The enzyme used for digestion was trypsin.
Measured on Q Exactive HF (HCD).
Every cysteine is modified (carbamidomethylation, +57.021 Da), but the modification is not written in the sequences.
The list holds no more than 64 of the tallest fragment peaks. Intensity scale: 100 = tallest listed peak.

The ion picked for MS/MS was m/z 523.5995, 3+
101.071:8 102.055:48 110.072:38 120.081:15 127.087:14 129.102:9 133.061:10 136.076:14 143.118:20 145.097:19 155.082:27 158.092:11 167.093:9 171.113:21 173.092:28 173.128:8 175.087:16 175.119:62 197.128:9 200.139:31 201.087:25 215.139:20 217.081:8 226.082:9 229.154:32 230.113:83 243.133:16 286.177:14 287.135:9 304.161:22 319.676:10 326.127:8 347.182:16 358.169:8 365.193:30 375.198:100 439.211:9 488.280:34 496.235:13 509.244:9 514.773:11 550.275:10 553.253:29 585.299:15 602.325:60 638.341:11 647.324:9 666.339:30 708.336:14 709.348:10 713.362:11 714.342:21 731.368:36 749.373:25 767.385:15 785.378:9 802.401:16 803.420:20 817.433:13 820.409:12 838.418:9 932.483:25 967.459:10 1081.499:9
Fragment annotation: 175.119 = y1 +R | 304.161 = y2 +E | 375.198 = y3 +A | 488.280 = y4 +I | 602.325 = y5 +N | 731.368 = y6 +E | 802.401 = y7 +A | 365.193 = b3 +NIH | 496.235 = b4 +M | 553.253 = b5 +G | 666.339 = b6 +I | 767.385 = b7 +T | 838.418 = b8 +A | 967.459 = b9 +E | 1081.499 = b10 +N | 158.092 = y1-NH3 | 287.135 = y2-NH3 | 358.169 = y3-NH3 | 585.299 = y5-NH3 | 713.362 = y6-H2O | 714.342 = y6-NH3 | 785.378 = y7-NH3 | 347.182 = b3-H2O | 749.373 = b7-H2O | 820.409 = b8-H2O | 200.139 = a2 | 638.341 = a6 | 143.118 = int GI-CO | 145.097 = int TA-CO | 155.082 = int TA-H2O | 171.113 = int GI | 173.092 = int TA | 197.128 = int IT-H2O | 201.087 = int AE | 215.139 = int IT | 286.177 = int ITA | 326.127 = int HMG | 439.211 = int IHMG | 102.055 = immonium E | 110.072 = immonium H
Putative peptide: NIHMGITAENIAER
Certainty: very strong
Alternative assignments: -
Modifications: none | Calculated mass: 1567.7777 Da | Bond coverage: 11 of 13 | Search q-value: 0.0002 | Neutral mass: 1567.777 Da